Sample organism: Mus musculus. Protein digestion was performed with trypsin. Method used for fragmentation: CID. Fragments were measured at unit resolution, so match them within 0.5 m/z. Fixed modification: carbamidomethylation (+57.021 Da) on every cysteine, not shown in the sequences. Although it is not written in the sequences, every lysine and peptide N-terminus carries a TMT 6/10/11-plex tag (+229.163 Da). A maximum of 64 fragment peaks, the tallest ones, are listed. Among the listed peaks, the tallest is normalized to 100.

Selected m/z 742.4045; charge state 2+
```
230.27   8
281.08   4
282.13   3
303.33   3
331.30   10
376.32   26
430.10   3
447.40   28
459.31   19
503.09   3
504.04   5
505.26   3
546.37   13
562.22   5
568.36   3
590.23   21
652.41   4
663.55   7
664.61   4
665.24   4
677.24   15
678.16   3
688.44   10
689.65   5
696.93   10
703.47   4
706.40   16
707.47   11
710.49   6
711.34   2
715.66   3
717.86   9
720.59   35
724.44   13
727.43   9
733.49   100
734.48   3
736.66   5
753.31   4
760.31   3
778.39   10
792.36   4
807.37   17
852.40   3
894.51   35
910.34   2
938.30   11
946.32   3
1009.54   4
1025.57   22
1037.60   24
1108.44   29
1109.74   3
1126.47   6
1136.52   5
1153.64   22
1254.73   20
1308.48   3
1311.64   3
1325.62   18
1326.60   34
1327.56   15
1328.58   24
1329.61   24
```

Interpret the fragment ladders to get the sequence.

Given a precursor m/z of 742.4045 and a charge of 2+, the neutral mass equals 1482.794 Da.

y-ion ladder, read starting at the C-terminus, from H2O plus a proton (19.018):
y1 376.32: +357.30 = K(+229.16)
y2 447.40: +71.08 = A
y3 546.37: +98.97 = V
y4 706.40: +160.03 = C(+57.02)
y5 807.37: +100.97 = T
y6 894.51: +87.14 = S
y7 1025.57: +131.06 = M
y8 1153.64: +128.07 = Q
What remains between the final y ion and the whole peptide (MH+)? 330.16 = T with the terminal +229.16

b ladder (N-terminus first), start = proton (1.007):
b1 331.30: +330.29 = T with the terminal +229.16
b2 459.31: +128.01 = Q
b3 590.23: +130.92 = M
b4 677.24: +87.01 = S
b5 778.39: +101.15 = T
b6 938.30: +159.91 = C(+57.02)
b7 1037.60: +99.30 = V
b8 1108.44: +70.84 = A
From the final b ion to the full peptide (MH+, water subtracted): 357.35 = K(+229.16)

The match is TQMSTCVAK (calculated mass 1482.794 Da).

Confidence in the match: near certain, 99%
Annotated peaks:
- 303.33: a1
- 331.30: b1
- 376.32: y1
- 447.40: y2
- 459.31: b2
- 546.37: y3
- 562.22: a3
- 590.23: b3
- 677.24: b4
- 678.16: b4 13C
- 688.44: y4-H2O
- 706.40: y4
- 733.49: precursor-H2O++
- 760.31: b5-H2O
- 778.39: b5
- 807.37: y5
- 894.51: y6
- 910.34: a6
- 938.30: b6
- 1009.54: a7
- 1025.57: y7
- 1037.60: b7
- 1108.44: b8
- 1136.52: y8-NH3
- 1153.64: y8